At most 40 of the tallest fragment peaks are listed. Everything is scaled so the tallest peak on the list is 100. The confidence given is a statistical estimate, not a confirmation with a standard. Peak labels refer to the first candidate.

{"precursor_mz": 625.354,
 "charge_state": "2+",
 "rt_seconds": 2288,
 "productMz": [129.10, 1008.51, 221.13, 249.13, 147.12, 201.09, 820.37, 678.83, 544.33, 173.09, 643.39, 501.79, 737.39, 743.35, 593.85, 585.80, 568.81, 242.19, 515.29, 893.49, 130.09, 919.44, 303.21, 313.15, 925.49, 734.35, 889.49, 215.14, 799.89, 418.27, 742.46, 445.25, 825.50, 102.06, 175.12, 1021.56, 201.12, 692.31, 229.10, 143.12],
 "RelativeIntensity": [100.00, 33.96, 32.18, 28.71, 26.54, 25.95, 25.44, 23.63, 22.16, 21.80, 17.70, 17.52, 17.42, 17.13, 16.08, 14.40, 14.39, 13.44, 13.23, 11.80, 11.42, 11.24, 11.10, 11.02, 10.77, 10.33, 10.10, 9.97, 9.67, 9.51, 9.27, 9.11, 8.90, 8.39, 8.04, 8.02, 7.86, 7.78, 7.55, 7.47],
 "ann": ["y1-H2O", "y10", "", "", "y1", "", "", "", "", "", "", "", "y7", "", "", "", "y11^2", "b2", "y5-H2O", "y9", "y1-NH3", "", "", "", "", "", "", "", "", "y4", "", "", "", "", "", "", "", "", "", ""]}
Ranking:
1. LKDGVGFN[Deamidated]GTIK | fairly confident
Molecular formula: C56H92N14O18
Backbone bonds with an ion: 6 of 11
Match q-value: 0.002
Species: Brochothrix thermosphacta

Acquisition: Sample conditions: material: bacterial cells; medium: meat simulation medium; time: exponential growth phase. The protease here was trypsin. Instrument: Q Exactive HF-X (fragmentation by HCD).